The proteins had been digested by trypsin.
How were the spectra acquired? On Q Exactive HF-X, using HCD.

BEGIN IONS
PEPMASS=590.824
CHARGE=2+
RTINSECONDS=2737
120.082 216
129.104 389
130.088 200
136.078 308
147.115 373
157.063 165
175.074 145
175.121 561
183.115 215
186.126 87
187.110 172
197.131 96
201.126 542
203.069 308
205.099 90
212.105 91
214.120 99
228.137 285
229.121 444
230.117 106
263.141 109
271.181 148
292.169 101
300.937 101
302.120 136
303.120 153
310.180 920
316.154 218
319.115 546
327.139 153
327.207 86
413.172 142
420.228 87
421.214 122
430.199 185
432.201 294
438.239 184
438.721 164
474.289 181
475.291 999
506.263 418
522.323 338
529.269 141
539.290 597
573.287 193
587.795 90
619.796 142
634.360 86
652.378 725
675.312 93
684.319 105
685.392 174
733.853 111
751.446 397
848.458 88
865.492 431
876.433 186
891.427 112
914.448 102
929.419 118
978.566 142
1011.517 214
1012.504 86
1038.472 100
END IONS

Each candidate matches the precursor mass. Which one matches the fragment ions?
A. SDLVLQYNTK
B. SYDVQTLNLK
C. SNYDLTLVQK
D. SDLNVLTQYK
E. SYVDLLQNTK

Selected: D, SDLNVLTQYK.

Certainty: secure
Peak labels:
310.180	y2
652.378	y5
539.290	y4
865.492	y7
751.446	y6
129.104	y1-H2O
147.115	y1
136.078	immonium Y
203.069	b2
316.154	b3
130.088	y1-NH3
430.199	b4
438.239	y3
175.074	a2
978.566	y8
413.172	b4-NH3
529.269	b5
421.214	y3-NH3
292.169	y2-H2O
848.458	y7-NH3
420.228	y3-H2O
634.360	y5-H2O
327.207	internal LNV